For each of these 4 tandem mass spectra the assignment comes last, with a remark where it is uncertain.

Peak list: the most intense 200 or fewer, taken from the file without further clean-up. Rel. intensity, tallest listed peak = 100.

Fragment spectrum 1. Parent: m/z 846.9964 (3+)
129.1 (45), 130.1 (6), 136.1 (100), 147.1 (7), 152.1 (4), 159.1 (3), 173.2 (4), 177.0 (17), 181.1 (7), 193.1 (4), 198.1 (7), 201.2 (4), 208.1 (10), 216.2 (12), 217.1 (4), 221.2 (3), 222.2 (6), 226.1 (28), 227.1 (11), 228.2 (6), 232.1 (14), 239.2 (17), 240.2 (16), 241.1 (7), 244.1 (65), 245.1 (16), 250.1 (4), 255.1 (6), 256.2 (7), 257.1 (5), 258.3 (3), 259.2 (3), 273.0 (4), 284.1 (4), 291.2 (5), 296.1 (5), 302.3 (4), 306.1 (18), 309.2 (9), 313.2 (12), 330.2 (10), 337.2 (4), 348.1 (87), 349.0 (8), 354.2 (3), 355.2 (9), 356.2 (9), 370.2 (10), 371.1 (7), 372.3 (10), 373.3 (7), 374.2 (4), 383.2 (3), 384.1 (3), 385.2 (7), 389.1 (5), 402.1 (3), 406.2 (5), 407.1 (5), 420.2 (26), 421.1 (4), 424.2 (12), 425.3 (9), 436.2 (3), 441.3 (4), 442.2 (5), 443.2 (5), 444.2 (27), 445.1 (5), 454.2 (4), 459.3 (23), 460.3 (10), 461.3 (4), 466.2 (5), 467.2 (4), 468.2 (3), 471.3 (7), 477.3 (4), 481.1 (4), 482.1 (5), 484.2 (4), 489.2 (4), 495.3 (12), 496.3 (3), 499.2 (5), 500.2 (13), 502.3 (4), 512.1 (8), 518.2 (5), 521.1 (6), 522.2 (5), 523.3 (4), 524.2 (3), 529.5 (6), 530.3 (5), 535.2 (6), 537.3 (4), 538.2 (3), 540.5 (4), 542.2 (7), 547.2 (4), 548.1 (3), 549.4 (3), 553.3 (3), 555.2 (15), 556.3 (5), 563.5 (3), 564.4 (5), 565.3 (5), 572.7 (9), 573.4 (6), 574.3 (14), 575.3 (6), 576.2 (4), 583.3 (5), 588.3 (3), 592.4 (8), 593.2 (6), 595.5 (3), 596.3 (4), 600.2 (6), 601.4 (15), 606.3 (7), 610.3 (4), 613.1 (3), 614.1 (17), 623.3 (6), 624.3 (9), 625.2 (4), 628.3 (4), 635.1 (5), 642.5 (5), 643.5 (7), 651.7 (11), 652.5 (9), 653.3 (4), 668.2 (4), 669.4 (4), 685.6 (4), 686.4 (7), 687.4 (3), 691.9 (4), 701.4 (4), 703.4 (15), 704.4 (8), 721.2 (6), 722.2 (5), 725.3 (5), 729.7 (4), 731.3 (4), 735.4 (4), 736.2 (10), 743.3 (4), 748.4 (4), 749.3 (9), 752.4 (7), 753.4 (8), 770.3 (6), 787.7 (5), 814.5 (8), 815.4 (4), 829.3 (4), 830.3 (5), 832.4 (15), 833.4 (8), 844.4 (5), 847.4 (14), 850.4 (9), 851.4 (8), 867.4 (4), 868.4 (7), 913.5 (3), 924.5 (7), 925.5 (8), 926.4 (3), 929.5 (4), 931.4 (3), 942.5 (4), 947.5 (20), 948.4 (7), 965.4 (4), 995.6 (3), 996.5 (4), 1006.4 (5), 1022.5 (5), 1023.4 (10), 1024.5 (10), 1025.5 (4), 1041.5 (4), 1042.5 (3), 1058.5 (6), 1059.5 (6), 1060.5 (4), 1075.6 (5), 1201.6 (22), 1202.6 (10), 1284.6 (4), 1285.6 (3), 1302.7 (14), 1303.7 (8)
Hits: {"QKS(ph)DAEEDGVTGS(ph)QDEEDSKPK": "fairly confident"}
Mods: phosphorylation on S3 and phosphorylation on S13 | Bonds covered: 12 of 21 | Protein's organism: Mus musculus
Peak labels:
  147.1 y1 +K
  244.1 y2 +P
  372.3 y3 +K
  459.3 y4 +S
  574.3 y5 +D
  703.4 y6 +E
  832.4 y7 +E
  947.5 y8 +D
  424.2 b3 +QKS(ph)
  610.3 b5 +DA
  306.1 b5++
  370.2 b6++ +E
  868.4 b7 +E
  226.1 y2-H2O
  239.2 b2-H2O
  1023.4 b9-NH3
  129.1 y1-H2O or b2++
  575.3 y5 iso1
  704.4 y6 iso1
  833.4 y7 iso1
  948.4 y8 iso1

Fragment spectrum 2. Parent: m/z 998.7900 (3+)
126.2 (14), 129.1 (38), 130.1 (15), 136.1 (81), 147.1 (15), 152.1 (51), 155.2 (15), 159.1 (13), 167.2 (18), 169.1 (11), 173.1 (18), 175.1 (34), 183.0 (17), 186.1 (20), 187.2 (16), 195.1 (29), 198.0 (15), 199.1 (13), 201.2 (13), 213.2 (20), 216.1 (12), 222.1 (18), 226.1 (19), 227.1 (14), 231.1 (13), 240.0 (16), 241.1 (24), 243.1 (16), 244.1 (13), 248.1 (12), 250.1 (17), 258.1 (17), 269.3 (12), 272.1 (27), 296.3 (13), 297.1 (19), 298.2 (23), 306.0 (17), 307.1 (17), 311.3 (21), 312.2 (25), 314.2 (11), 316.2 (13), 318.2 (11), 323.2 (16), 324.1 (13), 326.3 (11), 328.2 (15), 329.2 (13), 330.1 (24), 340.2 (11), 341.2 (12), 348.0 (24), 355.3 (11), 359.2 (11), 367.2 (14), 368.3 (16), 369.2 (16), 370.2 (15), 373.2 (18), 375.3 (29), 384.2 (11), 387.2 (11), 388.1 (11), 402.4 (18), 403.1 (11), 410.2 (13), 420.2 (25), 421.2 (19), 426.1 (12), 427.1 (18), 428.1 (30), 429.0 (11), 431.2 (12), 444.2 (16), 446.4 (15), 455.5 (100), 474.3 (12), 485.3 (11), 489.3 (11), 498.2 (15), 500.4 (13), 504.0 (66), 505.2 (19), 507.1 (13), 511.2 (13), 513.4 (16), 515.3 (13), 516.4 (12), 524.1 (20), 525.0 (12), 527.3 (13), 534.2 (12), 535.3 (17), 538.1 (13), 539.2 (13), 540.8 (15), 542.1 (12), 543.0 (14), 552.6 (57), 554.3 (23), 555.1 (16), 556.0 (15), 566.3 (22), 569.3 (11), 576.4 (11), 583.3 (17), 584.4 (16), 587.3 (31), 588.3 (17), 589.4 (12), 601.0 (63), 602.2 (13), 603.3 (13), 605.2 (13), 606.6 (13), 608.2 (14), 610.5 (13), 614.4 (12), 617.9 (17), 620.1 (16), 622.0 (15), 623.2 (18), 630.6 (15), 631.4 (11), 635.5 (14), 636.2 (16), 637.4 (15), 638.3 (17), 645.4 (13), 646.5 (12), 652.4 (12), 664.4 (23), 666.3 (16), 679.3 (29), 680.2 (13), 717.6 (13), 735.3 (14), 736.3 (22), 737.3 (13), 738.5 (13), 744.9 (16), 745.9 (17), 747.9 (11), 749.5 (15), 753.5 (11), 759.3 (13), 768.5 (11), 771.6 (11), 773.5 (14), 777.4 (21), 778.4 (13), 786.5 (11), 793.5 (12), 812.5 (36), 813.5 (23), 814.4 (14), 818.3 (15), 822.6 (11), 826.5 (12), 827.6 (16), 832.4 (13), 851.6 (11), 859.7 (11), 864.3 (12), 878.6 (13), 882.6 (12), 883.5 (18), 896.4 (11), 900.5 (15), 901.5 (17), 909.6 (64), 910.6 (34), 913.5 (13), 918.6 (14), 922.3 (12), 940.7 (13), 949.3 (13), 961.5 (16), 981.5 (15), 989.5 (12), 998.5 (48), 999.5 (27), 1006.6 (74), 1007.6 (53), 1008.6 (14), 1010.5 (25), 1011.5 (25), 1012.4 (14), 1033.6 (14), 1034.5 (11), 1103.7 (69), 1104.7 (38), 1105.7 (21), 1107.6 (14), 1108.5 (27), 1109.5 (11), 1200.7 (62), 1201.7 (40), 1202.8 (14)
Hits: no confident match

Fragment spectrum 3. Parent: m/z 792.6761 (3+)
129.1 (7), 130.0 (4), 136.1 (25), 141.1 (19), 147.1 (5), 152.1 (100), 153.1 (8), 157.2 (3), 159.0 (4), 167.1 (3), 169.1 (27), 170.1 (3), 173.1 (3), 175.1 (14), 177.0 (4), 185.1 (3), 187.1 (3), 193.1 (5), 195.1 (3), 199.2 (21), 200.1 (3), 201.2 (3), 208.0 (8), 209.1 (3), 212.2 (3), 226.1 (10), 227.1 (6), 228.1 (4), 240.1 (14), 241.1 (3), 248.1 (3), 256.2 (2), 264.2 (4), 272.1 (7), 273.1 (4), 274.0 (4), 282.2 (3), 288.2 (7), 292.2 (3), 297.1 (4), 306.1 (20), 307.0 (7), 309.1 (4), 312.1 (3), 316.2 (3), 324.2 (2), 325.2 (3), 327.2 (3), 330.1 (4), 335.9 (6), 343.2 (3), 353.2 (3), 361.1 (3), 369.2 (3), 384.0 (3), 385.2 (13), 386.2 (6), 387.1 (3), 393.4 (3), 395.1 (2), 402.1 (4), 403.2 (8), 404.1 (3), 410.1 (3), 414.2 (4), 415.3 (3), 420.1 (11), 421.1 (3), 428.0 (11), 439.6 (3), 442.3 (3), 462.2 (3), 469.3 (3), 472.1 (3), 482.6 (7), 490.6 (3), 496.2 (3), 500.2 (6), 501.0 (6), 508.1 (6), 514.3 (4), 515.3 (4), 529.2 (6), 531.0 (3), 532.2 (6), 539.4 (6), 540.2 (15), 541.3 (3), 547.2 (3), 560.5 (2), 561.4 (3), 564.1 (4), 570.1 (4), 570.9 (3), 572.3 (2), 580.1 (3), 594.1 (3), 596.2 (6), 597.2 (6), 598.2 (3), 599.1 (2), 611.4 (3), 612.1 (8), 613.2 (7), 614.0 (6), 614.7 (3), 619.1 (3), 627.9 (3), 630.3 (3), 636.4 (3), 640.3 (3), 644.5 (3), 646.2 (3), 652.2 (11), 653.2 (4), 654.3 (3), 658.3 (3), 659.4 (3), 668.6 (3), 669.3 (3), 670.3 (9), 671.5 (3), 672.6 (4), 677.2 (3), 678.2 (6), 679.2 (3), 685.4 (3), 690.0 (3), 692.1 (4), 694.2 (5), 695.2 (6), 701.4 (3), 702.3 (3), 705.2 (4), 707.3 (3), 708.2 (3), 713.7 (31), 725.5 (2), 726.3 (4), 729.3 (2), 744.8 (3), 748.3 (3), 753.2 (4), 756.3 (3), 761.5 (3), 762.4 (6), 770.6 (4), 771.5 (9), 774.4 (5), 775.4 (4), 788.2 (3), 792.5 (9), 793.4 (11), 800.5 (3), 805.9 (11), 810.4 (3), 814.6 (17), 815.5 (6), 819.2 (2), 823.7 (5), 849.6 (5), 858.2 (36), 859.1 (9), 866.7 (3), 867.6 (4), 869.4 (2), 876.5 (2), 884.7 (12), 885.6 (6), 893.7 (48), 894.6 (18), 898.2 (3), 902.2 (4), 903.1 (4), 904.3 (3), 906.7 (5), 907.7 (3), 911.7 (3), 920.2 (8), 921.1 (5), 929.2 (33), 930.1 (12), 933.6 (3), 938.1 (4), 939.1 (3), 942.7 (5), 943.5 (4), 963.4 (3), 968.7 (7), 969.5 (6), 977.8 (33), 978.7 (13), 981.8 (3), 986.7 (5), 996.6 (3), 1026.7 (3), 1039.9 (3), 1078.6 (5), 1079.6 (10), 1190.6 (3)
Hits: {"LLPAASSDAESGTGS(ph)S(ph)DREPIR": "doubtful", "LLPAASSDAES(ph)GTGSS(ph)DREPIR": "doubtful", "LLPAASSDAES(ph)GTGS(ph)SDREPIR": "doubtful", "LLPAAS(ph)SDAESGTGSS(ph)DREPIR": "doubtful"}
Peak labels (top candidate):
  175.1 y1 +R
  288.2 y2 +I
  385.2 y3 +P
  514.3 y4 +E
  670.3 y5 +R
  428.0 y7-H3PO4++
  977.8 y19-H3PO4++
  306.1 b3-H2O
  199.2 a2
  671.5 y5 iso1

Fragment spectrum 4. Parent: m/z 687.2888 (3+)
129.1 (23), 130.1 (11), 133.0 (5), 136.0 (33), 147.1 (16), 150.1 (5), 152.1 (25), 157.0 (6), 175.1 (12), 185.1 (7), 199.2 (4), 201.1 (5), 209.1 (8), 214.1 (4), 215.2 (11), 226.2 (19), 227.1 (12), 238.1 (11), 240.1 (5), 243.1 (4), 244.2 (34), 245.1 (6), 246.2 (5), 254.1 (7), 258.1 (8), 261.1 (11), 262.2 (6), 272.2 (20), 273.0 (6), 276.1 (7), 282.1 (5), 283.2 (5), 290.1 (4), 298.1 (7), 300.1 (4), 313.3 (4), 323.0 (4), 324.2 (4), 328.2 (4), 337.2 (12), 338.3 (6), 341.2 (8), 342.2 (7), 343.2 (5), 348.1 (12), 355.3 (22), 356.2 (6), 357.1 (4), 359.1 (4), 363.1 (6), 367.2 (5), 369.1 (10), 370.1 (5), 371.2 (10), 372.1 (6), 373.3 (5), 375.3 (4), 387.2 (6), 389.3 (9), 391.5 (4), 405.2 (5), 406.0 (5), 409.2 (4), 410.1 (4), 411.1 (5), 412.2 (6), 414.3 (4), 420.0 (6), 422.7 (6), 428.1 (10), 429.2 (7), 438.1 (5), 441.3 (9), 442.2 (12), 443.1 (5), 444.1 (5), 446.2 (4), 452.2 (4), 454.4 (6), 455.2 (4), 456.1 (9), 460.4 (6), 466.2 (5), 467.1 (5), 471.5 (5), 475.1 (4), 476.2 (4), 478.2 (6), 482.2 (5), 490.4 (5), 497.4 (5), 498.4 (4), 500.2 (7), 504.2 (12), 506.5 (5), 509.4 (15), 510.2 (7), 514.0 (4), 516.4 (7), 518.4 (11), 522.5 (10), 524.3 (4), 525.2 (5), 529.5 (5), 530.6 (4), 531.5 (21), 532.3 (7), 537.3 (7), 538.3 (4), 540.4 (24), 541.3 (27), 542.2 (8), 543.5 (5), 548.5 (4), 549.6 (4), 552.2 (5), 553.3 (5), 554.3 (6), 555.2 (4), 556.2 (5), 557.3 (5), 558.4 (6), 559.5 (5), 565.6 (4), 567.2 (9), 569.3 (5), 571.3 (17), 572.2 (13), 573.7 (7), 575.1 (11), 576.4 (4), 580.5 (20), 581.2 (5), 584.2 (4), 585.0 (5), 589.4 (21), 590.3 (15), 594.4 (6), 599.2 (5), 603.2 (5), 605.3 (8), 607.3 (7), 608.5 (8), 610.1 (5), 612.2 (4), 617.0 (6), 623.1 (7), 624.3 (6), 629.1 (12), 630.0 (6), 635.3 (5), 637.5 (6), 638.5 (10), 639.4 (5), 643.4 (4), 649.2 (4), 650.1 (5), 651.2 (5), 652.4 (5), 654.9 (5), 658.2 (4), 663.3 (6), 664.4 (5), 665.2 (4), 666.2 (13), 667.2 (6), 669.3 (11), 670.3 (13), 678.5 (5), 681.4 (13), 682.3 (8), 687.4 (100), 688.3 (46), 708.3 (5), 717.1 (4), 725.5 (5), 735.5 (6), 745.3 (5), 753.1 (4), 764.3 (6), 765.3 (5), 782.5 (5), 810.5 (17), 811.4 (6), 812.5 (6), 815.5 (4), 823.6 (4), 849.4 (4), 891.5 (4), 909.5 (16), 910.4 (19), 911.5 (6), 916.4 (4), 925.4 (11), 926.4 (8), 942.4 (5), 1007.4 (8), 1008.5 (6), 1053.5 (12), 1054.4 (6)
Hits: {"KPEPDGGEDQPSDS(ph)PAEPK": "fairly confident"}
Mods: phosphorylation on S14 | Bonds covered: 12 of 18 | Protein's organism: Mus musculus
Peak labels:
  147.1 y1 +K
  244.2 y2 +P
  541.3 y5 +PAE
  708.3 y6 +S(ph)
  910.4 y8 +SD
  1007.4 y9 +P
  504.2 y9++
  226.2 b2 +KP
  355.3 b3 +E
  452.2 b4 +P
  681.4 b7 +DGG
  810.5 b8 +E
  925.4 b9 +D
  1053.5 b10 +Q
  337.2 b3-H2O
  542.2 y5 iso1
  811.4 b8 iso1
  911.5 y8 iso1
  1008.5 y9 iso1
  1054.4 b10 iso1

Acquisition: Sample species: Mus musculus. The instrument was Orbitrap Fusion Lumos. Fragment m/z values are accurate only to about 0.5.